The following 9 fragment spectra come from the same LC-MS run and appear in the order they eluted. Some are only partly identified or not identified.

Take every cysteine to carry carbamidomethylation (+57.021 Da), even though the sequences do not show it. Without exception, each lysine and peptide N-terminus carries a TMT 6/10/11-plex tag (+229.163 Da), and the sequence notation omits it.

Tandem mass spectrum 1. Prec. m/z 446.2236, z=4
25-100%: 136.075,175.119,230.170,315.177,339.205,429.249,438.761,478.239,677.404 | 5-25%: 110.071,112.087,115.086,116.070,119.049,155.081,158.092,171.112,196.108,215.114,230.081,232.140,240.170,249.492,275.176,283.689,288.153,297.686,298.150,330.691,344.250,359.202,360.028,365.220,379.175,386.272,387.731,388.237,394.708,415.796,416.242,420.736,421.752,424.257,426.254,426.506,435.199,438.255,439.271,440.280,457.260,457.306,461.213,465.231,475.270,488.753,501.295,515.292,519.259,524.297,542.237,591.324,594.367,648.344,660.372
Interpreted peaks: 175.119 = y1 +R | 232.140 = y2 +G | 379.175 = y3 +M(+15.99) | 542.237 = y4 +Y | 386.272 = b1 +R | 457.306 = b2 +A | 594.367 = b3 +H | 297.686 = b3^2 | 158.092 = y1-NH3 | 215.114 = y2-NH3 | 315.177 = y3-CH4SO | 591.324 = y5-CH4SO | 648.344 = y6-CH4SO | 440.280 = b2-NH3 | 677.404 = b4-H3PO4 | 339.205 = b4-H3PO4^2 | 387.731 = b5-H3PO4^2 | 438.255 = b6-H3PO4^2 | 478.239 = b6-H2O^2 | 515.292 = b8-H3PO4^2 | 155.081 = internal-PG | 171.112 = internal-GI | 110.071 = immonium H | 112.087 = immonium R-NH3 | 136.075 = immonium Y | 230.170 = cleaved tag
Likeliest peptide: RAHT(+79.97)PTPGIYM(+15.99)GR
How sure: secure

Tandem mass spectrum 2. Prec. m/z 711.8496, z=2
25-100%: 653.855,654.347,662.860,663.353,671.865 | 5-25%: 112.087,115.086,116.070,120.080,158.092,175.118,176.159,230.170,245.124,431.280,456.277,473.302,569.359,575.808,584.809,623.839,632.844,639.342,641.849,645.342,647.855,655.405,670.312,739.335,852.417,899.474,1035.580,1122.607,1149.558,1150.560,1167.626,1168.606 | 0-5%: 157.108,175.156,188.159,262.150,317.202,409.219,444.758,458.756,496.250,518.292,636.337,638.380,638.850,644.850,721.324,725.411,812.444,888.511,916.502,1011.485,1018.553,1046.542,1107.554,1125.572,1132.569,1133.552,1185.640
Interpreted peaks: 175.118 = y1 +R | 262.150 = y2 +S | 409.219 = y3 +F | 496.250 = y4 +S | 670.312 = y6 +SS | 317.202 = b1 +S | 473.302 = b2 +R | 157.108 = y1-H2O | 158.092 = y1-NH3 | 245.124 = y2-NH3 | 739.335 = y7-H3PO4 | 852.417 = y8-H3PO4 | 456.277 = b2-NH3 | 569.359 = b3-NH3 | 655.405 = b4-H3PO4 | 916.502 = b7-H3PO4 | 458.756 = b7-H3PO4^2 | 575.808 = b9-H3PO4^2 | 662.860 = p-H3PO4^2 | 112.087 = immonium R-NH3 | 120.080 = immonium F | 230.170 = cleaved tag
Likeliest peptide: SRIS(+79.97)SSSFSR
How sure: probable

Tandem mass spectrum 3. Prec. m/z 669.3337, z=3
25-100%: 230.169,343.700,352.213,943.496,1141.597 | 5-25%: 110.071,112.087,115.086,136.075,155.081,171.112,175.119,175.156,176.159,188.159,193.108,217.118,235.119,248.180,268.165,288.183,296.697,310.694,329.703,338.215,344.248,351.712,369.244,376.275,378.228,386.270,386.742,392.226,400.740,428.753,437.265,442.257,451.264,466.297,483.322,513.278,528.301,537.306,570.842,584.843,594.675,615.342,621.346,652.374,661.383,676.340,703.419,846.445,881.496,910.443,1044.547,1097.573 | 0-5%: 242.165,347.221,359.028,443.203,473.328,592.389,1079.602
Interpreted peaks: 217.118 = y2 +PT | 910.443 = y8 | 386.270 = b1 +R | 483.322 = b2 +P | 242.165 = b2^2 | 310.694 = b3^2 +H | 513.278 = y5-CH4SO | 676.340 = y6-CH4SO | 943.496 = y9-CH4SO | 1044.547 = y10-CH4SO | 1141.597 = y11-CH4SO | 466.297 = b2-NH3 | 703.419 = b4-H3PO4 | 352.213 = b4-H3PO4^2 | 400.740 = b5-H3PO4^2 | 451.264 = b6-H3PO4^2 | 528.301 = b8-H3PO4^2 | 584.843 = b9-H3PO4^2 | 846.445 = b13-H3PO4^2 | 592.389 = a3 | 268.165 = internal-PGI | 110.071 = immonium H | 112.087 = immonium R-NH3 | 136.075 = immonium Y | 230.169 = cleaved tag
Likeliest peptide: RPHT(+79.97)PTPGIYM(+15.99)GRPT
How sure: secure

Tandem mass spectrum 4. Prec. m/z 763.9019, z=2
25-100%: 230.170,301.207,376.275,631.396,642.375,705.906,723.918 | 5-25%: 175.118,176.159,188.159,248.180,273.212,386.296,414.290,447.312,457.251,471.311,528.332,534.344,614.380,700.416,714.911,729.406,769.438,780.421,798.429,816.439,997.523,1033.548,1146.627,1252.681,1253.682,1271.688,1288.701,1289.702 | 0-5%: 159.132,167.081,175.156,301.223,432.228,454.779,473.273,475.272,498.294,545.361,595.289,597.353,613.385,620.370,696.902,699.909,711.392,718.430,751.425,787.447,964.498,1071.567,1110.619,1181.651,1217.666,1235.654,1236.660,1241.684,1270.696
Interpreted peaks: 376.275 = y1 +K | 447.312 = y2 +A | 534.344 = y3 +S | 631.396 = y4 +P | 301.207 = b1 +A | 414.290 = b2 +L | 471.311 = b3 +G | 528.332 = b4 +G | 642.375 = b5 +N | 729.406 = b6 +S | 613.385 = y4-H2O | 700.416 = y5-H3PO4 | 787.447 = y6-H3PO4 | 711.392 = b6-H2O | 798.429 = b7-H3PO4 | 273.212 = a1 | 386.296 = a2 | 614.380 = a5 | 714.911 = p-H3PO4^2 | 230.170 = cleaved tag
Likeliest peptide: ALGGNSS(+79.97)PSAK
How sure: probable
Other candidates: ALGGNS(+79.97)SPSAK (outside chance)

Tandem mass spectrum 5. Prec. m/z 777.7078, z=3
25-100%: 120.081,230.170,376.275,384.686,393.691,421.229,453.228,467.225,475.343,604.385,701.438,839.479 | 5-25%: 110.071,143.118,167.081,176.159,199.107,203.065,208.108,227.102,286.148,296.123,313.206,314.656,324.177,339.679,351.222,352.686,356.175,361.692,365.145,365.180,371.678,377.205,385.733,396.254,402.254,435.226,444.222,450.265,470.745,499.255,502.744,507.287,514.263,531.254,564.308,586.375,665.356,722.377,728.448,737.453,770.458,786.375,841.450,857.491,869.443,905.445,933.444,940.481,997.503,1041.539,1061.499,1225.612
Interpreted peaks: 376.275 = y1 +K | 475.343 = y2 +V | 604.385 = y3 +E | 701.438 = y4 +P | 351.222 = y4^2 | 377.205 = b1 +M(+15.99) | 514.263 = b2 +H | 286.148 = b3^2 +G | 314.656 = b4^2 +G | 365.180 = b5^2 +T | 786.375 = b6 +G | 393.691 = b6^2 | 933.444 = b7 +F | 467.225 = b7^2 | 502.744 = b8^2 +A | 1061.499 = b9 +G | 531.254 = b9^2 | 586.375 = y3-H2O | 770.458 = y5-H3PO4 | 385.733 = y5-H3PO4^2 | 857.491 = y6-H3PO4 | 450.265 = b2-CH4SO | 507.287 = b3-CH4SO | 564.308 = b4-CH4SO | 665.356 = b5-CH4SO | 356.175 = b5-H2O^2 | 722.377 = b6-CH4SO | 384.686 = b6-H2O^2 | 869.443 = b7-CH4SO | 940.481 = b8-CH4SO | 997.503 = b9-CH4SO | 1225.612 = b11-CH4SO | 905.445 = a7 | 199.107 = internal-PE-CO | 203.065 = internal-DS | 227.102 = internal-PE | 110.071 = immonium H | 120.081 = immonium F | 230.170 = cleaved tag
Likeliest peptide: M(+15.99)HGGTGFAGIDSSS(+79.97)PEVK
How sure: probable

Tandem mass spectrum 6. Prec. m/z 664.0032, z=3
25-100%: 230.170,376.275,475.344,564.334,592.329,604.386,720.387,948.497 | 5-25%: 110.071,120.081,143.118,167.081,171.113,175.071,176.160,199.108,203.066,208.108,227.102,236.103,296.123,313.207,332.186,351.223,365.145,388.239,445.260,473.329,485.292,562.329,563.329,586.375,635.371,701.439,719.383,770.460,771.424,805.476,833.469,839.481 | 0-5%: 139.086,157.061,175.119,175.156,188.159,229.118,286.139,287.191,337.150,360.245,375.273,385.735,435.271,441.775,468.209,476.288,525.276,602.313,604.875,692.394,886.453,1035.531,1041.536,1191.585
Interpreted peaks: 376.275 = y1 +K | 475.344 = y2 +V | 604.386 = y3 +E | 701.439 = y4 +P | 351.223 = y4^2 | 287.191 = b1 +G | 388.239 = b2 +T | 445.260 = b3 +G | 592.329 = b4 +F | 720.387 = b6 +AG | 833.469 = b7 +I | 948.497 = b8 +D | 1035.531 = b9 +S | 586.375 = y3-H2O | 770.460 = y5-H3PO4 | 385.735 = y5-H3PO4^2 | 1191.585 = b11-H3PO4 | 360.245 = a2 | 564.334 = a4 | 692.394 = a6 | 805.476 = a7 | 143.118 = internal-GI-CO | 157.061 = internal-SS-H2O | 171.113 = internal-GI | 175.071 = internal-SS | 199.108 = internal-PE-CO | 203.066 = internal-DS | 227.102 = internal-PE | 229.118 = internal-ID | 286.139 = internal-GID | 120.081 = immonium F | 230.170 = cleaved tag
Likeliest peptide: GTGFAGIDSSS(+79.97)PEVK
How sure: probable

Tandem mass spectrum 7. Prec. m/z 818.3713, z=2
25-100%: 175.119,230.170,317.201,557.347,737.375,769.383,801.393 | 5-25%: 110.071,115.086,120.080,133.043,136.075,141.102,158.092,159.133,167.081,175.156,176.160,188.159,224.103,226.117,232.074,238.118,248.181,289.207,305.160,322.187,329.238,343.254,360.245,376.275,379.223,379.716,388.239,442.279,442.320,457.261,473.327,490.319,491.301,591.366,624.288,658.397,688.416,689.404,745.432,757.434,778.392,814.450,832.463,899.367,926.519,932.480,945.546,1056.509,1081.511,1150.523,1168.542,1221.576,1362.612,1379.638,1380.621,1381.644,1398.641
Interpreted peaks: 175.119 = y1 +R | 322.187 = y2 +F | 624.288 = y5 +ACA | 737.375 = y6 +I | 1081.511 = y10 | 317.201 = b1 +S | 388.239 = b2 +A | 899.367 = b7 | 158.092 = y1-NH3 | 305.160 = y2-NH3 | 1150.523 = y11-H3PO4 | 1221.576 = y12-H3PO4 | 457.261 = b3-H3PO4 | 801.393 = b7-H3PO4 | 289.207 = a1 | 360.245 = a2 | 769.383 = p-H3PO4^2 | 120.080 = immonium F | 133.043 = immonium C(cam) | 230.170 = cleaved tag
Likeliest peptide: SAS(+79.97)TAGDIACAFR
How sure: secure

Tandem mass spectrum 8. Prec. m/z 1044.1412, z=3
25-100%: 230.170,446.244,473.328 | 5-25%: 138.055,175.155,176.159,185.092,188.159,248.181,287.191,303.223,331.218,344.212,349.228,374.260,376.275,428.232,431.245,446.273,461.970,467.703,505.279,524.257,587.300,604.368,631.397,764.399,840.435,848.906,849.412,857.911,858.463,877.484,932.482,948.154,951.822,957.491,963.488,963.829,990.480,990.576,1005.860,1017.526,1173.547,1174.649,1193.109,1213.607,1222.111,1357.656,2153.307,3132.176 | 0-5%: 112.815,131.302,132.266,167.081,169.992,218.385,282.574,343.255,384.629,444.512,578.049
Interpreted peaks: 376.275 = y1 +K | 473.328 = y2 +P | 604.368 = y3 +M | 764.399 = y4 +C | 877.484 = y5 +I | 990.576 = y6 +I | 1174.649 = y8 +PS | 858.463 = y13^2 | 331.218 = b1 +T | 446.244 = b2 +N(+0.98) | 428.232 = b2-H2O | 303.223 = a1 | 230.170 = cleaved tag
Likeliest peptide: TN(+0.98)S(+79.97)M(+15.99)S(+79.97)SSGLGSPNRSSPSIICMPK
How sure: favoured

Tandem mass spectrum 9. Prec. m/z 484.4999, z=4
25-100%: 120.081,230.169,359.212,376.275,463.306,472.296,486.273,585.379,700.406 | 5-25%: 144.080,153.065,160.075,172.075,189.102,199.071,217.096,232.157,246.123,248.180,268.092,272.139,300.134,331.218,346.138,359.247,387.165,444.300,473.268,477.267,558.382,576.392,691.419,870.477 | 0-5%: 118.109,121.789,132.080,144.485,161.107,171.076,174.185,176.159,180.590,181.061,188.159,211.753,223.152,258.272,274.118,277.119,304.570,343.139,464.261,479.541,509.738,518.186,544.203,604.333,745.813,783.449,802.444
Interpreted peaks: 376.275 = y1 +K | 463.306 = y2 +S | 232.157 = y2^2 | 576.392 = y3 +L | 691.419 = y4 +D | 359.212 = b1 +E | 472.296 = b2 +L | 585.379 = b3 +L | 700.406 = b4 +D | 359.247 = y1-NH3 | 223.152 = y2-H2O^2 | 558.382 = y3-H2O | 802.444 = y5-H2O | 783.449 = b5-H2O | 870.477 = b6-H3PO4 | 331.218 = a1 | 444.300 = a2 | 277.119 = internal-FE | 120.081 = immonium F | 230.169 = cleaved tag
Likeliest peptide: ELLDTS(+79.97)FEDLSK
How sure: favoured
Other candidates: ELLDT(+79.97)SFEDLSK (outside chance)

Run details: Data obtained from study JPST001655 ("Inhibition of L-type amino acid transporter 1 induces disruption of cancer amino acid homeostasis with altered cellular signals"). Organism of origin: Homo sapiens. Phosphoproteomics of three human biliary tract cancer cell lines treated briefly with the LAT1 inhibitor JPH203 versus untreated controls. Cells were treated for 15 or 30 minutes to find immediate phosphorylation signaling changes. Sample details: material: biliary tract cancer cells; strain: KKU-100; time: 30 min; extract: Fe(III)-IMAC phosphopeptide enrichment. The protease used was trypsin. Spectra were acquired on Q Exactive.